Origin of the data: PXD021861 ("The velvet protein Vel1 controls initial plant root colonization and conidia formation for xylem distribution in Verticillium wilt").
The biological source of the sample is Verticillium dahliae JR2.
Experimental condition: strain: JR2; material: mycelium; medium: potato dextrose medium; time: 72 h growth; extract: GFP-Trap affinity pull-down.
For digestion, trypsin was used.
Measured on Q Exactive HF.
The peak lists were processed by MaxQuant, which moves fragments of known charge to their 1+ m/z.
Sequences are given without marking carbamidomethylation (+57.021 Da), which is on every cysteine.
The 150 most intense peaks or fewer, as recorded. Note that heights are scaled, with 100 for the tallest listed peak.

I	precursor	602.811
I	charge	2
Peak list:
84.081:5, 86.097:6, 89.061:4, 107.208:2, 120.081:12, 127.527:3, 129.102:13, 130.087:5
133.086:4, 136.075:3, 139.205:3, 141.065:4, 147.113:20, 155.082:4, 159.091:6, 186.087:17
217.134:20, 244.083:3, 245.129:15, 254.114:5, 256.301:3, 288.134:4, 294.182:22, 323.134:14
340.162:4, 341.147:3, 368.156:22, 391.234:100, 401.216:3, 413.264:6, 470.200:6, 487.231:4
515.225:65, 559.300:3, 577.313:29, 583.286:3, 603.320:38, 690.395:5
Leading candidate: (-17.03)-QAANFLWPFK
Match confidence: 99%
PTMs: cyclisation to pyroglutamate on the N-terminus
Chemical formula: C61H81N13O13
Bond coverage: 7 of 9
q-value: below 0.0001
Stretches of unproven order: Q1-A3
Fragment matches:
imm K-NH3: 84.081
imm L/I: 86.097
imm F: 120.081
y1-H2O: 129.102
y1-NH3: 130.087
y1: 147.113
a2: 155.082
imm W: 159.091
internal-AN: 186.087
internal-PF-CO: 217.134
internal-PF: 245.129
b3: 254.114
y2: 294.182
a4: 340.162
b4: 368.156
y3: 391.234
a5: 487.231
b5: 515.225
y4-H2O: 559.300
y4: 577.313
y5: 690.395